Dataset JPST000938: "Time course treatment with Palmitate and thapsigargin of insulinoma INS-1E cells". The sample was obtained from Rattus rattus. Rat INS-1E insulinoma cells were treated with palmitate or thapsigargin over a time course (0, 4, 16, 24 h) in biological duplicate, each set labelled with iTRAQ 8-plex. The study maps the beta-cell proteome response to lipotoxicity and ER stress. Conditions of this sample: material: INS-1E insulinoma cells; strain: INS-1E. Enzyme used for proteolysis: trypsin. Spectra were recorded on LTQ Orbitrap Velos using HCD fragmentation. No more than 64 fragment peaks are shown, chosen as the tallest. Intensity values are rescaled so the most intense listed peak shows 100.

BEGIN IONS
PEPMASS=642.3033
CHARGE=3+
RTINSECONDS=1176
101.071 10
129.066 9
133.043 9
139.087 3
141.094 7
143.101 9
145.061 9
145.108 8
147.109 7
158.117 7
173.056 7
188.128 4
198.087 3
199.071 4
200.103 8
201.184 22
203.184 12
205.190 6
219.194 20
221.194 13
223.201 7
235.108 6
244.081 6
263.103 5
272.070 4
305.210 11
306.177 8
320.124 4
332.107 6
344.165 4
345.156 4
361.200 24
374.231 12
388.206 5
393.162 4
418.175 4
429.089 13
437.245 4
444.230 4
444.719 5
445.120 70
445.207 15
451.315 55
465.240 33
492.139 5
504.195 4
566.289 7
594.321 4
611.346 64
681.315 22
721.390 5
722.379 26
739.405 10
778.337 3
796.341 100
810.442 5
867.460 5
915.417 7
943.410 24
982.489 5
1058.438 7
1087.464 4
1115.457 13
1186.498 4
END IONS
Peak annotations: 451.32 = y1 +K(itraq8); 611.35 = y2 +C(cam); 306.18 = y2²⁺; 739.41 = y3 +Q; 810.44 = y4 +A; 867.46 = y5 +G; 982.49 = y6 +N(deam); 465.24 = b1 +(itraq8)-C(cam); 566.29 = b2 +T; 681.32 = b3 +D; 796.34 = b4 +D; 943.41 = b5 +F; 1058.44 = b6 +N(deam); 1115.46 = b7 +G; 1186.50 = b8 +A; 594.32 = y2-NH3; 721.39 = y3-H2O; 722.38 = y3-NH3; 778.34 = b4-H2O; 437.25 = a1; 915.42 = a5; 1087.46 = a7; 129.07 = GA internal; 145.06 = N(deam)G-CO internal; 173.06 = N(deam)G internal; 200.10 = AQ internal; 235.11 = DF-CO internal; 263.10 = DF internal; 320.12 = FN(deam)G internal; 332.11 = TDD internal; 101.07 = imm. Q; 133.04 = imm. C(cam); 305.21 = whole tag
Putative IDs:
1) (itraq8)-C(cam)TDDFN(deam)GAQC(cam)K(itraq8) 99%
Mods: an iTRAQ 8-plex tag on the N-terminus, carbamidomethylation on C1, deamidation on N6, carbamidomethylation on C10 and an iTRAQ 8-plex tag on K11
Chemical formula: C65[13C]14H125N21[15N]2O28S2
Error: -1.8 ppm
Bonds covered: 10 of 10
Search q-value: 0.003
Measured neutral mass: 1923.888 Da
Residues the ladder does not order: none